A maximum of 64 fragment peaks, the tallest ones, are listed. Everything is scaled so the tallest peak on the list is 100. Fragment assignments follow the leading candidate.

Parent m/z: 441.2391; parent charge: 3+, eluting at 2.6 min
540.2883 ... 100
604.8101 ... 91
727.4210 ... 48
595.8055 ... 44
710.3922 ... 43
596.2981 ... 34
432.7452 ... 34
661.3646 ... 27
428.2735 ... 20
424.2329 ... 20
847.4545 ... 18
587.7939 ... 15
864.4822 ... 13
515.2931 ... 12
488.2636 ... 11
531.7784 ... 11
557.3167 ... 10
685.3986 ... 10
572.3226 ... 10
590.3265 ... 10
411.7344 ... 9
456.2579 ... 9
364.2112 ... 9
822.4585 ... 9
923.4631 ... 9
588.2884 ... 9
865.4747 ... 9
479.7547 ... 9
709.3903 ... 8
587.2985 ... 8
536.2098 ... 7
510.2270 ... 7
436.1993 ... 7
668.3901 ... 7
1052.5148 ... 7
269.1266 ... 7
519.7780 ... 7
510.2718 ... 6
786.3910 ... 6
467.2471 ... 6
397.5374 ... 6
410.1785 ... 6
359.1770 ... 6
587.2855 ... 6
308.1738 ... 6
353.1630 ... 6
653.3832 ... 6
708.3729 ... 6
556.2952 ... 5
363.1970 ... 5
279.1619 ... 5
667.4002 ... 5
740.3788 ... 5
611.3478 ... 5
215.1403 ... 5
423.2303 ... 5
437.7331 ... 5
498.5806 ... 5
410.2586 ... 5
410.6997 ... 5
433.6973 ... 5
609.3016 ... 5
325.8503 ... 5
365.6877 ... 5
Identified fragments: y(3) = 428.2735, y(4) = 557.3167, y(4)++ = 279.1619, y(6) = 727.4210, y(6)++ = 364.2112, y(7) = 864.4822, y(7)++ = 432.7452, y(9)++ = 540.2883, y(10)++ = 604.8101, y(6)-NH3 = 710.3922, y(7)-NH3 = 847.4545, y(7)-NH3++ = 424.2329, y(8)-NH3++ = 488.2636, y(9)-NH3++ = 531.7784, y(10)-H2O++ = 595.8055, y(10)-NH3++ = 596.2981, a(2) = 215.1403, int HGI = 308.1738, int SQHG = 410.1785, int GIER = 456.2579
Likeliest peptide: IESQHGIERPR
How sure: firm, 99%
Calculated monoisotopic mass: 1320.6898 Da
Precursor error: +4.2 ppm
Backbone bonds with an ion: 6 of 10
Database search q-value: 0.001
From protein: Protein piccolo (PCLO, Q9Y6V0)
Taxon: Homo sapiens
Observed mass: 1320.695 Da
Residues whose order the peaks leave open: S3-Q4, G6-I7, R9-R11

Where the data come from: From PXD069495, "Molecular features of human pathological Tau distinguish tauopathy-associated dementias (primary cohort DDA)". Biological source: Homo sapiens. Recorded for this sample: material: cerebral cortex; clinical group: chronic traumatic encephalopathy; extract: sarkosyl-insoluble fraction. Proteins were digested with trypsin. Instrument = timsTOF Pro.